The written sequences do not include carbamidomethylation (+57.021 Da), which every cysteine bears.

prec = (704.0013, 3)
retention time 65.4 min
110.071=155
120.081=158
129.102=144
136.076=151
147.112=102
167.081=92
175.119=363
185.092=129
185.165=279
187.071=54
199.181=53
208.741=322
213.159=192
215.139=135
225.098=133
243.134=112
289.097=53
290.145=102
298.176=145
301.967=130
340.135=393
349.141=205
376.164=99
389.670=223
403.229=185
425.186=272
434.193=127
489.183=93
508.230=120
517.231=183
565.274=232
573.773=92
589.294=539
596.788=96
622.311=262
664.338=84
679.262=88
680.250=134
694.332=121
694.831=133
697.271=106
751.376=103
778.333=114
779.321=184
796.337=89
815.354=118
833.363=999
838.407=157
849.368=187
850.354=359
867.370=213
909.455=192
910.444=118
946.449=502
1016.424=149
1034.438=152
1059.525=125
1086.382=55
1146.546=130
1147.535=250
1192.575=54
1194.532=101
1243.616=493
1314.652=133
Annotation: 175.12: y1 +R, 290.15: y2 +D, 403.23: y3 +I, 589.29: y5 +GE, 833.36: y7 +ED, 946.45: y8 +I, 1059.53: y9 +I, 1243.62: y11 +PS, 622.31: y11++, 1314.65: y12 +A, 289.10: b2 +QC, 697.27: b6, 349.14: b6++, 796.34: b7 +V, 867.37: b8 +A, 434.19: b8++, 815.35: y7-H2O, 565.27: y10-NH3++, 679.26: b6-H2O, 680.25: b6-NH3, 340.14: b6-H2O++, 778.33: b7-H2O, 779.32: b7-NH3, 389.67: b7-H2O++, 849.37: b8-H2O, 850.35: b8-NH3, 425.19: b8-H2O++, 1034.44: b10-NH3, 517.23: b10-H2O++, 573.77: b11-H2O++, 694.83: b13-H2O++, 167.08: int PS-H2O, 185.09: int PS, 187.07: int GE, 215.14: int IE-CO, 243.13: int IE, 298.18: int PSI, 110.07: imm. H
Potential peptides:
* QCAEAHVAPSIIEDGEIDR [99%]
Error: +1.1 ppm
Cleavages seen: 11 of 18
Stretches of unproven order: Q1-C2, A3-H6, P9-S10, E13-D14, G15-E16

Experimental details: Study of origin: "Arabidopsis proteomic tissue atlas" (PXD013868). In terms of species, the sample is from Arabidopsis thaliana. Cleavage enzyme: trypsin. Acquisition details: instrument Q Exactive HF, fragmentation HCD.